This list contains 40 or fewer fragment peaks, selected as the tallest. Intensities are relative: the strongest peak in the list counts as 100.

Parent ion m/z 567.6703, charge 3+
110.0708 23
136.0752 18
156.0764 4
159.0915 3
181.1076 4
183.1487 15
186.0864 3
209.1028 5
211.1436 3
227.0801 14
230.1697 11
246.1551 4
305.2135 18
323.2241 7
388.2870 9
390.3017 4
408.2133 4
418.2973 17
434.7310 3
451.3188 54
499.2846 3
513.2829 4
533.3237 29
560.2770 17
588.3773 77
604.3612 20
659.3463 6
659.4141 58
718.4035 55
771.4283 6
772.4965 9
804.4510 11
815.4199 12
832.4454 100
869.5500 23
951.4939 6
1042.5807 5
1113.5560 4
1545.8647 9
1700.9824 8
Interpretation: [+304.2071]-IDANNPIAHK[+304.2071] [almost certain]
Modifications: a TMTpro tag on the N-terminus and a TMTpro tag on K10 | Elemental formula: C63[13C]14H127N17[15N]4O21 | Calculated monoisotopic mass: 1699.9866 Da | Bond coverage: 9 of 9 | Measured neutral mass: 1699.989 Da | Stretches of unproven order: none
Peaks accounted for: 832.4454 (b5), 588.3773 (y2), 659.4141 (y3), 718.4035 (b4), 451.3188 (y1), 533.3237 (b2), 110.0708 (H immonium), 869.5500 (y5), 604.3612 (b3), 305.2135 (intact tag), 418.2973 (b1), 183.1487 (internal-PI-CO), 815.4199 (b5-NH3), 804.4510 (a5), 772.4965 (y4), 1700.9824 (parent), 1042.5807 (b7), 209.1028 (internal-AH), 390.3017 (a1), 181.1076 (internal-AH-CO), 211.1436 (internal-PI), 186.0864 (internal-AN)

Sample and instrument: Digested with trypsin. MS used: Orbitrap Exploris 480. These are deconvoluted peaks, so an ion of higher charge, the precursor included, can appear at its 1+ m/z.